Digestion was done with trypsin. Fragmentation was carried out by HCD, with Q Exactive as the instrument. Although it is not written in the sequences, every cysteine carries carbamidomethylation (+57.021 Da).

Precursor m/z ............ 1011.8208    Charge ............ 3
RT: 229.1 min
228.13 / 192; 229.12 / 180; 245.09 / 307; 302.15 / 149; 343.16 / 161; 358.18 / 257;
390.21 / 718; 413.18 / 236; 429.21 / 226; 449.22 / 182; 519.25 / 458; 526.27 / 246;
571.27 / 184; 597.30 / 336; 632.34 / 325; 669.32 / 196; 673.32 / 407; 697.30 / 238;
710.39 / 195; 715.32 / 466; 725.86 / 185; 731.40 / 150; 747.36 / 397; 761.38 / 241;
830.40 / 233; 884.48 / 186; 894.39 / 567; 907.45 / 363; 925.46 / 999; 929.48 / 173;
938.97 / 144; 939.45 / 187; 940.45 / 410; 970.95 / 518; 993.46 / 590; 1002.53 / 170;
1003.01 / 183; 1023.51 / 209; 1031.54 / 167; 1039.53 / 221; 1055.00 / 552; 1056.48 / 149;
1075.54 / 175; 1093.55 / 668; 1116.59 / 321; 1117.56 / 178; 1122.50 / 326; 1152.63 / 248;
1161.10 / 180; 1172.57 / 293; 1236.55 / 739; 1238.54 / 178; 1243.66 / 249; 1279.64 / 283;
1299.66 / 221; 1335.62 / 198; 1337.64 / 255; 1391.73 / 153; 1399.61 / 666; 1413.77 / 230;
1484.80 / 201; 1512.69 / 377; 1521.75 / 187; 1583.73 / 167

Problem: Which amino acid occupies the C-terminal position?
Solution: R (arginine).

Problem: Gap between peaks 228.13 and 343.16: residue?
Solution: The gap comes to 115.03. The residue that fits is aspartate (D), residue mass 115.03.

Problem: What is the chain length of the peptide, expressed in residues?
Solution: Number of residues: 28.

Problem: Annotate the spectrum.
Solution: 390.21 is y3 | 519.25 is y4 | 632.34 is y5 | 747.36 is y6 | 894.39 is y7 | 993.46 is y8 | 1122.50 is y9 | 1236.55 is y10 | 1399.61 is y11 | 1512.69 is y12 | 1583.73 is y13 | 970.95 is y16^2+ | 1055.00 is y18^2+ | 228.13 is b3 | 343.16 is b4 | 571.27 is b6 | 715.32 is b8 | 925.46 is b10 | 1093.55 is b12 | 1337.64 is b14 | 1521.75 is b16 | 830.40 is y7-64 | 1335.62 is y11-64 | 697.30 is b8-18 | 907.45 is b10-18 | 1075.54 is b12-18 | 229.12 is int DL | 245.09 is int PM(+15.99) | 358.18 is int PM(+15.99)L | 413.18 is int PAPM(+15.99) | 429.21 is int APM(+15.99)L | 526.27 is int PAPM(+15.99)L | 597.30 is int PAPM(+15.99)LA

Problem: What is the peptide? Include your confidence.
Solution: AGVDLDGSPIPAPM(+15.99)LALYNEVM(+15.99)DLESQR
Confidence: 0.99

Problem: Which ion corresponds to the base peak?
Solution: The peak at m/z 925.46 is the ion b10, which here means the first 10 residues (AGVDLDGSPI), charge 1+.

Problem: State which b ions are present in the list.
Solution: b3, b4, b6, b8, b10, b12, b14 and b16.